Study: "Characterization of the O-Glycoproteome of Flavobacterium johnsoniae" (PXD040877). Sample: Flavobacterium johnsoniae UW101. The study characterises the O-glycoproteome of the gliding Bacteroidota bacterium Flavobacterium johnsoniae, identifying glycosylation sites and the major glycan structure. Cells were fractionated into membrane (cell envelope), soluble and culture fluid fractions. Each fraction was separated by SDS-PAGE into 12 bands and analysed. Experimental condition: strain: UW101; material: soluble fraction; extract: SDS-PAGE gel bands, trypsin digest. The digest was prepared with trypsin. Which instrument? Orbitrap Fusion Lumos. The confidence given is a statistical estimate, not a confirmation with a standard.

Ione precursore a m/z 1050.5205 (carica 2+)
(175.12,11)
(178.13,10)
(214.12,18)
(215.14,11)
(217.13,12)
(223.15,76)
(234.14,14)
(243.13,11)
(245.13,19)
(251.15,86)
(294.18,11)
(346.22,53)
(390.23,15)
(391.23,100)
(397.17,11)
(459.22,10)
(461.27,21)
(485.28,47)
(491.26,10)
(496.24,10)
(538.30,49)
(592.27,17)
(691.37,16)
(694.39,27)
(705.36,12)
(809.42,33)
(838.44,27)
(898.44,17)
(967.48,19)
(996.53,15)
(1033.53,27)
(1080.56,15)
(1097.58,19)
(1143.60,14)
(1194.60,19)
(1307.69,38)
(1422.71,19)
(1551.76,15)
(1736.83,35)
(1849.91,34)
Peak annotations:
y1 175.12
LE-28 internal 215.14
a2 223.15
LE internal 243.13
b2 251.15
b3-18 346.22
y5 491.26
y7 691.37
b12^2 705.36
y8 838.44
y9 967.48
y10 1080.56
y11 1194.60
y12 1307.69
y13 1422.71
y14 1551.76
y16 1736.83
y17 1849.91
Top candidate: HLLGQEDLNLEFSISAASR
Conf.: 0.90
Elemental formula: C91H146N26O31; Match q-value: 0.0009; From protein: Guanylate kinase (gmk, A5FLY8); Protein positions: 23-41; Organism: Flavobacterium johnsoniae; Order not shown by the fragments: H1-L2, G4-Q5, S13-I14, S15-S18